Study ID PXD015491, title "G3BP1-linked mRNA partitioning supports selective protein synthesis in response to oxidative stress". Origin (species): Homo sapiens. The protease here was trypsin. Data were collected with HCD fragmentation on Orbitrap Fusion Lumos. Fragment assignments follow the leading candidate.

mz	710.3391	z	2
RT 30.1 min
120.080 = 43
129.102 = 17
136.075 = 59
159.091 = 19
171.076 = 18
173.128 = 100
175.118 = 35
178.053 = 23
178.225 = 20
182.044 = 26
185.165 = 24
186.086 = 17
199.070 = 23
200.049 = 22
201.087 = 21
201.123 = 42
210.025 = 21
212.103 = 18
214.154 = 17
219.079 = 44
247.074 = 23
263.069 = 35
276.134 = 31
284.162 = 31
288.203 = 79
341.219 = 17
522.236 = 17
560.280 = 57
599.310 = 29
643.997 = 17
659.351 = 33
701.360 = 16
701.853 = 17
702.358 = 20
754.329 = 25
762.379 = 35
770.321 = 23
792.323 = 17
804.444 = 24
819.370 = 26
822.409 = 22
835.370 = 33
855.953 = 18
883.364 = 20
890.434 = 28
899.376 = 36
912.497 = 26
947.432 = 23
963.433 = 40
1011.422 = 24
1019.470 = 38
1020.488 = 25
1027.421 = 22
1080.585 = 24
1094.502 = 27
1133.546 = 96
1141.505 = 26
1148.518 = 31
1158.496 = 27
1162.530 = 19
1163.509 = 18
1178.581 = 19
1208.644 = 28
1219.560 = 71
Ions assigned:
- 173.128: a2
- 1219.560: y10
- 136.075: imm Y
- 201.123: b2
- 1019.470: y8
- 762.379: y6
- 1148.518: y9
- 599.310: y5
- 890.434: y7
Candidate peptides:
1) SIAEEQYSDLEK(+8.01), probability 0.99
Formula: C54[13C]6H94N12[15N]2O25
Error: -1.4 ppm
Explained intensity: 23%
Cleavages seen: 6 of 11
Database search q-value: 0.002
Organism: Homo sapiens
Neutral mass: 1418.664 Da